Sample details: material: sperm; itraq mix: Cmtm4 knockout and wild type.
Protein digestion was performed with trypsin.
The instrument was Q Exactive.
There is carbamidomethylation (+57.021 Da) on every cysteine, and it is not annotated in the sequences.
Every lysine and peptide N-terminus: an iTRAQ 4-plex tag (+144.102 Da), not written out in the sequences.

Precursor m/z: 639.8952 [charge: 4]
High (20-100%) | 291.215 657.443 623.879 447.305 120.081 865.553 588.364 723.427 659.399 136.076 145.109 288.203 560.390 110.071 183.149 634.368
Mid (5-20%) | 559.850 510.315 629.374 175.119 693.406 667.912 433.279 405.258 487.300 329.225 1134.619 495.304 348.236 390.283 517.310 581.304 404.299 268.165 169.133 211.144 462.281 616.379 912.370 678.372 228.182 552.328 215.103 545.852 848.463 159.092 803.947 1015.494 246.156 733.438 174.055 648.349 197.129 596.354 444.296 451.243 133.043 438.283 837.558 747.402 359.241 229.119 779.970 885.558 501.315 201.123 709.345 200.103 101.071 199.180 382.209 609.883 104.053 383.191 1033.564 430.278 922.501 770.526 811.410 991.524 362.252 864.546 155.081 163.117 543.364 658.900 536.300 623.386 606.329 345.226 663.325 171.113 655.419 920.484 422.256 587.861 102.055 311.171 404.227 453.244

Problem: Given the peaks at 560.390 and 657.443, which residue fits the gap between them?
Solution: Subtraction gives 97.053, which matches the residue mass of proline (P) (97.053).

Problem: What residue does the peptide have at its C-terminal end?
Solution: That is lysine (K).

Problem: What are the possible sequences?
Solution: HKTPIPGVGAAQLLDLPLGVK [99%]

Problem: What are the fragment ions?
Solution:
- 101.071: immonium Q
- 110.071: immonium H
- 145.109: intact tag
- 155.081: int(PG)
- 171.113: int(LG)
- 183.149: int(PI-CO)
- 200.103: int(AQ)
- 201.123: int(LD-CO)
- 211.144: int(PI)
- 229.119: int(LD)
- 268.165: int(IPG)
- 291.215: y1
- 311.171: int(PGVG)
- 329.225: y5(2+)
- 382.209: int(PGVGA)
- 390.283: y2
- 430.278: y3-NH3
- 433.279: b5(2+)
- 447.305: y3
- 453.244: int(PGVGAA)
- 501.315: b7-H2O(2+)
- 510.315: b7(2+)
- 543.364: y4-NH3
- 559.850: b8(2+)
- 560.390: y4
- 588.364: b9(2+)
- 596.354: b15(3+)
- 623.879: b10(2+)
- 655.419: b3
- 657.443: y5
- 659.399: b11(2+)
- 723.427: b12(2+)
- 770.526: y6
- 779.970: b13(2+)
- 837.558: a5
- 865.553: b5
- 885.558: y7